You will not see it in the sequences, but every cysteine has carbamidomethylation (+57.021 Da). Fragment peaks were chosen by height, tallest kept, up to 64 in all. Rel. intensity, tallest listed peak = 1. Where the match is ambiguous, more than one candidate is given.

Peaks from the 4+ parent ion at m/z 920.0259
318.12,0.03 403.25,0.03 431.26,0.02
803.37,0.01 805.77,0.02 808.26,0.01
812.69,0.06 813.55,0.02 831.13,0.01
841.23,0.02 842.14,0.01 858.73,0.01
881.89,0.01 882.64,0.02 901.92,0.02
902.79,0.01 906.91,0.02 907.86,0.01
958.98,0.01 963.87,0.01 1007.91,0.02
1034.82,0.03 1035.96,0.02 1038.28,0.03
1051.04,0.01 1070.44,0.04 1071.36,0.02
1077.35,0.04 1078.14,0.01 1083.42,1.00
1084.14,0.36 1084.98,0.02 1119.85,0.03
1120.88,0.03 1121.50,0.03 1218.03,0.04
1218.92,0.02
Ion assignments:
y18(2+)	1034.82
y19(2+) +A	1070.44
y20(2+) +V	1119.85
y22(2+) +PV	1218.03
y29(3+)	1083.42
y30(3+) +I	1120.88
b3 +FGL	318.12
b4 +I	431.26
Possible peptides:
1) FGLIPEFIGRLPVVATLNELSEEALIQILKEPK - 0.90
Mods: none | Calculated monoisotopic mass: 3676.0855 Da | Precursor error: -3.0 ppm | Matched intensity: 57% | Bond coverage: 6 of 32 | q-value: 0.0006

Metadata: The protein sample was treated with trypsin for digestion. Mass spectrometer LTQ Orbitrap Elite, fragmentation CID. Fragments were measured at unit resolution, so match them within 0.5 m/z.